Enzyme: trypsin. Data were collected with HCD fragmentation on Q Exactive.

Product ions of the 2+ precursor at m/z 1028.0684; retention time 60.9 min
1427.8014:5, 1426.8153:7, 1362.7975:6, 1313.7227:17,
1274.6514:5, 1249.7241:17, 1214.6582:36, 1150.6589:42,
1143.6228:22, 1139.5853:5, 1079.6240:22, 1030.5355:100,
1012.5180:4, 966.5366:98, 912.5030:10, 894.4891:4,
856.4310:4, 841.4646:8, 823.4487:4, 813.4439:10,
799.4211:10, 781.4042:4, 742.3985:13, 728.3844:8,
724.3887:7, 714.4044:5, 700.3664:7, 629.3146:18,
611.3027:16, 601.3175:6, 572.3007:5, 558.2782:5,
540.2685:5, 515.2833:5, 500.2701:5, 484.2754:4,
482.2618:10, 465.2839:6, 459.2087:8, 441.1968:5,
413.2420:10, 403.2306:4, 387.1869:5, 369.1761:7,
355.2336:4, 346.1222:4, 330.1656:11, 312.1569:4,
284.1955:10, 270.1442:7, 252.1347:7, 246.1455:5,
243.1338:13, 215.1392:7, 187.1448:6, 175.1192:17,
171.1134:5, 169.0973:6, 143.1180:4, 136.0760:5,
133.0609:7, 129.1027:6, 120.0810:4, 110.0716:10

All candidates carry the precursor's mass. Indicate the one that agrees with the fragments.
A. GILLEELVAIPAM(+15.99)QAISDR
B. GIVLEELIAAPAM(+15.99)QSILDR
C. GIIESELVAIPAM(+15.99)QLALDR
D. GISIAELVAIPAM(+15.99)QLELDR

Candidate C, GIIESELVAIPAM(+15.99)QLALDR. b and y ions matched: 3 for A, 3 for B, 15 for C and 4 for D.

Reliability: high
Peak annotations:
1030.54  y(9)
966.54  y(9)-CH4SO
1150.66  y(11)-CH4SO
1214.66  y(11)
1143.62  y(10)
1079.62  y(10)-CH4SO
629.31  b(6)
1249.72  y(12)-CH4SO
175.12  y(1)
1313.72  y(12)
611.30  b(6)-H2O
243.13  int. IE
742.40  b(7)
330.17  int. IES
413.24  b(4)
284.20  b(3)
813.44  y(15)-NH3^2
912.50  b(9)
482.26  b(5)-H2O
459.21  int. IESE
841.46  b(8)
724.39  b(7)-H2O
215.14  int. IE-CO
1426.82  y(13)
601.32  a(6)
169.10  int. PA
500.27  b(5)
171.11  b(2)
714.40  a(7)
312.16  int. IES-H2O
894.49  b(9)-H2O
823.45  b(8)-H2O
143.12  a(2)
1012.52  y(9)-H2O
346.12  int. ESE
403.23  y(3)